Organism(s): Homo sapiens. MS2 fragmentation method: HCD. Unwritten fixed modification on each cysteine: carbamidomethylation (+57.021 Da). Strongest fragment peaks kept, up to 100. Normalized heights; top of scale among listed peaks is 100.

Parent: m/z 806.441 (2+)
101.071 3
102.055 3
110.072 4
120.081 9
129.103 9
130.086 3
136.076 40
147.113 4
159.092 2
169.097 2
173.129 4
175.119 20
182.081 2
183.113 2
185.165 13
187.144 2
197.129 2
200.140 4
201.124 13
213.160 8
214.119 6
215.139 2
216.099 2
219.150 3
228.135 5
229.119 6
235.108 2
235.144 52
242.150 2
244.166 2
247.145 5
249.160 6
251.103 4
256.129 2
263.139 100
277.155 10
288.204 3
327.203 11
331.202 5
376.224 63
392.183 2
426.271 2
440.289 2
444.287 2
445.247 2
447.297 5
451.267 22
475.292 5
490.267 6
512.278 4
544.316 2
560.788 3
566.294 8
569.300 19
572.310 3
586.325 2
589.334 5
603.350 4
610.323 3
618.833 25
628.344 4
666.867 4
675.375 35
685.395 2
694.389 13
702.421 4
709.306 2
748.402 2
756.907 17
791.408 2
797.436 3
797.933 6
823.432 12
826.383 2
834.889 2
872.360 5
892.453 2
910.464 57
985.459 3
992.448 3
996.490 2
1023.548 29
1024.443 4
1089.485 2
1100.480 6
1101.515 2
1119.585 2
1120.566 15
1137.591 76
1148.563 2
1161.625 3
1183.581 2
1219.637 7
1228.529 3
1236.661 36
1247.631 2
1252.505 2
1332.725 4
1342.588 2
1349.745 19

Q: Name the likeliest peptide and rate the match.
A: VYLVNLSEKDYIR (99%)

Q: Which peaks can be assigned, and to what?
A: immonium E (102.055), immonium Y (136.076), int(LS-CO) (173.129), y1 (175.119), int(LS-H2O) (183.113), int(LV-CO) (185.165), int(NL-CO) (200.140), int(LS) (201.124), int(LV) (213.160), int(VN) (214.119), int(NL) (228.135), a2 (235.144), int(YL-CO) (249.160), b2 (263.139), int(YL) (277.155), y2 (288.204), int(LVN) (327.203), b3 (376.224), int(DYI) (392.183), int(LVNL) (440.289), a4 (447.297), y3 (451.267), b4 (475.292), int(YLVN) (490.267), y8 2+ (512.278), y9-NH3 2+ (560.788), y4 (566.294), y9 2+ (569.300), b5-NH3 (572.310), b5 (589.334), y10-NH3 2+ (610.323), y10 2+ (618.833), y11-NH3 2+ (666.867), y11 2+ (675.375), b6-NH3 (685.395), y5 (694.389), b6 (702.421), y12 2+ (756.907), precursor-H2O 2+ (797.436), precursor-NH3 2+ (797.933), y6 (823.432), y7-H2O (892.453), y7 (910.464), y8 (1023.548), y9-H2O (1119.585), y9-NH3 (1120.566), y9 (1137.591), b10 (1161.625), y10-NH3 (1219.637), y10 (1236.661), y11-NH3 (1332.725), y11 (1349.745)

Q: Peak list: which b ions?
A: b2, b3, b4, b5, b6 and b10.

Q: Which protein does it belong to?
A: Obg-like ATPase 1 (OLA1, Q9NTK5), residues 226 to 238.

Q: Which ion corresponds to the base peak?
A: The ion b2 accounts for m/z 263.139: the first 2 residues (VY), charge 1+.

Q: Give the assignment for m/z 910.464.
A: m/z 910.464 = y7; the last 7 residues (SEKDYIR), charge 1+.